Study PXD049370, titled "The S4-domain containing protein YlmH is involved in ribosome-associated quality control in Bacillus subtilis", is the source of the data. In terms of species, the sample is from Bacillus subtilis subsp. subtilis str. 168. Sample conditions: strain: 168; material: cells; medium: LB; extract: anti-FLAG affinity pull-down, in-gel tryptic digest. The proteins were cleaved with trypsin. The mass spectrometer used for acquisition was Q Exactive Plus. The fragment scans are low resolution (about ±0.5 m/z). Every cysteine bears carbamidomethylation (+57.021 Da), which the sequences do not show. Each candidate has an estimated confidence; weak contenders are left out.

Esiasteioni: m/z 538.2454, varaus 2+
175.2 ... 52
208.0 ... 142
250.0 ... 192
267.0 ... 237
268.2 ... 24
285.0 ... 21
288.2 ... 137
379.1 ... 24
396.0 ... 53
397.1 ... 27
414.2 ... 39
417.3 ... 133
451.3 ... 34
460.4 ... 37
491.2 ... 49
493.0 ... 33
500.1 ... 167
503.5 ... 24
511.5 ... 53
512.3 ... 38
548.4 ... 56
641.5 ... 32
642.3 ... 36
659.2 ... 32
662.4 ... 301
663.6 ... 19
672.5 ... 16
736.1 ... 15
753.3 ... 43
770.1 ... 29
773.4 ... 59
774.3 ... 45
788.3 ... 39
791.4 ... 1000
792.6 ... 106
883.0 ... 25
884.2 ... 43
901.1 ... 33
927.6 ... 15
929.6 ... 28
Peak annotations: 175.2 (y1) | 288.2 (y2) | 417.3 (y3) | 548.4 (y4) | 662.4 (y5) | 791.4 (y6) | 460.4 (y7^2) | 285.0 (b2) | 414.2 (b3) | 659.2 (b5) | 788.3 (b6) | 773.4 (y6-H2O) | 267.0 (b2-H2O) | 642.3 (b5-NH3) | 663.6 (y5 isotope) | 792.6 (y6 isotope)
Interpretation: (+42.01)-NQENMEIR
Chance of being right: 75%
Alternatives: something else, probability 25%
Neutral mass: 1074.476 Da